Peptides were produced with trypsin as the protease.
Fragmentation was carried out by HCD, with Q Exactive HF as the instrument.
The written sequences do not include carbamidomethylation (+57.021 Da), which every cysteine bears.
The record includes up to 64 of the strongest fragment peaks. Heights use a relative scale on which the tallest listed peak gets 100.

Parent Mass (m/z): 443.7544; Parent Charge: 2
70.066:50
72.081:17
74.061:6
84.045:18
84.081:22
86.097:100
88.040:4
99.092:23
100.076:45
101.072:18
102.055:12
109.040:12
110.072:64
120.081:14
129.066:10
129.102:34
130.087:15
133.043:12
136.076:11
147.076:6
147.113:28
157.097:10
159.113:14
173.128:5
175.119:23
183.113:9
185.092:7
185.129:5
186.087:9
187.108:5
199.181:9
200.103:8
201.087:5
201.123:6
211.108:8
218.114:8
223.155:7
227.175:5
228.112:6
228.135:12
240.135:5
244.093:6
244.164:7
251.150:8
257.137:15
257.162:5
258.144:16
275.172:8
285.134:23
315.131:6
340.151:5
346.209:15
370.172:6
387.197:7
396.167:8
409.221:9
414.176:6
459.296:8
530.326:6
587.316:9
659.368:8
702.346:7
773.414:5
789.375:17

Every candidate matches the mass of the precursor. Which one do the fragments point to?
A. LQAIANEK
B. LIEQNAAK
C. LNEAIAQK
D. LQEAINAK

It is C, LNEAIAQK. b and y ions matched to peaks: 2 for A, 3 for B, 8 for C and 2 for D.

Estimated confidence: 0.99
Assignments:
84.05 → immonium E-H2O
84.08 → immonium K-NH3
86.10 → immonium L/I
101.07 → immonium Q
102.06 → immonium E
129.10 → y1-H2O
130.09 → y1-NH3
147.11 → y1
211.11 → b2-NH3
228.14 → b2
257.16 → y2-H2O
258.14 → y2-NH3
275.17 → y2
315.13 → internal NEA
340.15 → b3-NH3
346.21 → y3
459.30 → y4
530.33 → y5
659.37 → y6
773.41 → y7